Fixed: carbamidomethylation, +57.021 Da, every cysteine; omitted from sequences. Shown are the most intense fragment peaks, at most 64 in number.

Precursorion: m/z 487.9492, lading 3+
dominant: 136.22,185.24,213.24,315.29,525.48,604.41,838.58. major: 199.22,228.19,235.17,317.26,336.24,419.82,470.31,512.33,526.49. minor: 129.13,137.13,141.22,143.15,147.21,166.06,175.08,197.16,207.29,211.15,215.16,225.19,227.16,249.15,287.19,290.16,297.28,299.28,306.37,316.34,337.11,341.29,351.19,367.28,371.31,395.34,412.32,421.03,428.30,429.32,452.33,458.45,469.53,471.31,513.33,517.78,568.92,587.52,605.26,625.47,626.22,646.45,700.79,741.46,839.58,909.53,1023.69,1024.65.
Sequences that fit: {"LVILNAPHPGAFGR": 0.99}
PTMs: none
Precursor mass error: +0.4 ppm
Explained intensity: 39%
Backbone bonds with an ion: 8 of 13
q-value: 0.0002
Assignments: 175.08 -> y1; 185.24 -> a2; 213.24 -> b2; 215.16 -> y2-NH3; 371.31 -> y7(2+); 419.82 -> y8(2+); 469.53 -> b9-H2O(2+); 512.33 -> y10(2+); 568.92 -> y11(2+); 604.41 -> y6; 605.26 -> y6 isotope; 625.47 -> y12(2+); 741.46 -> y7; 838.58 -> y8; 839.58 -> y8 isotope; 909.53 -> y9; 1023.69 -> y10; 1024.65 -> y10 isotope

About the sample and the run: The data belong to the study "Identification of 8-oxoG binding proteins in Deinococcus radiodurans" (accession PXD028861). The sample was sourced from Deinococcus radiodurans R1 = ATCC 13939 = DSM 20539. The sample: strain: R1 (ATCC 13939); material: whole-cell lysate; genotype: wild type; treatment: 8-oxoG-modified RNA bait; medium: TGY; time: harvested at OD600 0.8; extract: RNA affinity pull-down eluate. Digestion: trypsin. Spectra were acquired by HCD fragmentation. Fragment tolerance: 0.5 m/z.